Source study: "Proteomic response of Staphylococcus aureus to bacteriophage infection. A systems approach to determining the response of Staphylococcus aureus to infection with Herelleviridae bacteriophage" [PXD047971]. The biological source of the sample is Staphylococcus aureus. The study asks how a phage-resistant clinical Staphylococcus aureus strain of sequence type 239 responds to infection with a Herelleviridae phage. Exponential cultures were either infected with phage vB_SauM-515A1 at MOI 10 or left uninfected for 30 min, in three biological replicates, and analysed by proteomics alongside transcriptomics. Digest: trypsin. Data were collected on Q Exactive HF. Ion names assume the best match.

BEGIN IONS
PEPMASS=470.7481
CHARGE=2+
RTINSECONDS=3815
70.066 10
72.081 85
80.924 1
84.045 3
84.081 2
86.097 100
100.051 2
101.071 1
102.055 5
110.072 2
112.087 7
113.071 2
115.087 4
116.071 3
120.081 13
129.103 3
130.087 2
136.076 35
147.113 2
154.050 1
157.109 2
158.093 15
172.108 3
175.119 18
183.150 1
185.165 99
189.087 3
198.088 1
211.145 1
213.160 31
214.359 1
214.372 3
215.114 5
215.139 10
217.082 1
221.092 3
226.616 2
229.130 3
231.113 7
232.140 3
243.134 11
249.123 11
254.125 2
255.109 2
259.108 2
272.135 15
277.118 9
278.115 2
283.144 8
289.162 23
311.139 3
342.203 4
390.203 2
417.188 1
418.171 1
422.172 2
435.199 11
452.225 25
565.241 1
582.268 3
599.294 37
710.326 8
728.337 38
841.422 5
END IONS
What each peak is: y(1) +R = 175.119; y(2) +G = 232.140; y(3) +G = 289.162; y(4) +Y = 452.225; y(4)^2 = 226.616; y(5) +F = 599.294; y(6) +E = 728.337; y(7) +L = 841.422; b(2) +VL = 213.160; b(3) +E = 342.203; y(1)-18 = 157.109; y(1)-17 = 158.093; y(2)-17 = 215.114; y(3)-17 = 272.135; y(4)-17 = 435.199; y(5)-17 = 582.268; y(6)-18 = 710.326; a(2) = 185.165; internal LE-28 = 215.139; internal YG = 221.092; internal LE = 243.134; internal EF-28 = 249.123; internal EF-18 = 259.108; internal EF = 277.118; internal YGG = 278.115; internal FY-28 = 283.144; internal FY = 311.139; internal LEF = 390.203; imm V = 72.081; imm E-18 = 84.045; imm L/I = 86.097; imm E = 102.055; imm R-17 = 112.087; imm F = 120.081; imm Y = 136.076
Proposed peptide: VLEFYGGR (very high)
Modified residues: none
Precursor mass error: +0.2 ppm
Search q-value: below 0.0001
Neutral mass: 939.482 Da
Order taken from the database: none